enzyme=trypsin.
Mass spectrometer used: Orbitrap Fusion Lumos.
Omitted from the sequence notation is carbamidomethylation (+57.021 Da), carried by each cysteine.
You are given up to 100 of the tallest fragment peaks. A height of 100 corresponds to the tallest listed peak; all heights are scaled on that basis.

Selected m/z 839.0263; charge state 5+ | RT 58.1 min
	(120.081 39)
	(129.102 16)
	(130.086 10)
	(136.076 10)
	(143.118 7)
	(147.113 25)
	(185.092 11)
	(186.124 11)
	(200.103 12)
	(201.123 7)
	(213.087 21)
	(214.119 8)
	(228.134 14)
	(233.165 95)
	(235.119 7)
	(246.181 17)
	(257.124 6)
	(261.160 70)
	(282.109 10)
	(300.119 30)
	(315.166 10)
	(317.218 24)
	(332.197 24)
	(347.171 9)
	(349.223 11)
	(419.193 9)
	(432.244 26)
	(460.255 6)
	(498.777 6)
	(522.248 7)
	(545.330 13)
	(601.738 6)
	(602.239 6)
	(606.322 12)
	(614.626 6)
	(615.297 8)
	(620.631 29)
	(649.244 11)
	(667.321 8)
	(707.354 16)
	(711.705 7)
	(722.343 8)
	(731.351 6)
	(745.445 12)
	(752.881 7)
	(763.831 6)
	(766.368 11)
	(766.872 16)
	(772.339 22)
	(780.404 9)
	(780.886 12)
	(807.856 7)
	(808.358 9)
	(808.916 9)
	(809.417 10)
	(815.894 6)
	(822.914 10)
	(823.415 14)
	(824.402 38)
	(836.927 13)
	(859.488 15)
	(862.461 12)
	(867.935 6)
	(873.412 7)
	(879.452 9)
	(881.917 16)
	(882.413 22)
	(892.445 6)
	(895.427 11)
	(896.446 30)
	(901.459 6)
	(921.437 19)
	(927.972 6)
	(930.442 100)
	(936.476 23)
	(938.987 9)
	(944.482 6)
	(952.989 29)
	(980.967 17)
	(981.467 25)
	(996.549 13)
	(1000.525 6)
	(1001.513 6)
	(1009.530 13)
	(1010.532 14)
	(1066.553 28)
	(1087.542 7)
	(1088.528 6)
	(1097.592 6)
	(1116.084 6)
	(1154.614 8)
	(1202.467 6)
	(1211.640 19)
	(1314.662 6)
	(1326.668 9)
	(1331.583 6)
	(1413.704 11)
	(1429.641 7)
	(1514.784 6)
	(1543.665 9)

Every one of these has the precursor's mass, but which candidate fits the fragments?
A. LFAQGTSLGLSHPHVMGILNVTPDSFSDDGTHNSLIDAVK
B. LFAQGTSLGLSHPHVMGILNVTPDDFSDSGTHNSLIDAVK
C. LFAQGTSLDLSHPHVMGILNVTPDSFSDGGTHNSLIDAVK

(C)
The counts of b and y ions that match are 15 for A, 14 for B and 32 for C.

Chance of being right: 0.99
Peaks accounted for:
120.081  imm F
129.102  y1-H2O
130.086  y1-NH3
147.113  y1
185.092  int(PD-CO)
186.124  int(NV-CO)
200.103  int(AQ)
201.123  int(SL)
213.087  int(PD)
214.119  int(NV)
228.134  int(LN)
233.165  a2
235.119  int(HP)
246.181  y2
257.124  int(AQG)
261.160  b2
282.109  int(PDS-H2O)
300.119  int(PDS)
315.166  int(NVT)
317.218  y3
332.197  b3
347.171  int(FAQ)
432.244  y4
460.255  b4
498.777  y9 2+
522.248  int(PHVMG)
545.330  y5
606.322  y12 2+
620.631  y18 3+
649.244  int(PDSFSD)
707.354  y14 2+
745.445  y7
752.881  b14 2+
780.886  y15 2+
815.894  y16-NH3 2+
824.402  y16 2+
859.488  y8
867.935  b16 2+
881.917  y17 2+
882.413  y17 2+ isotope
896.446  b17 2+
921.437  y18-H2O 2+
930.442  y18 2+
944.482  b18-NH3 2+
952.989  b18 2+
980.967  y19 2+
981.467  y19 2+ isotope
996.549  y9
1000.525  b19-H2O 2+
1009.530  b19 2+
1066.553  b20 2+
1097.592  y10
1116.084  b21 2+
1154.614  y11
1211.640  y12
1326.668  y13
1413.704  y14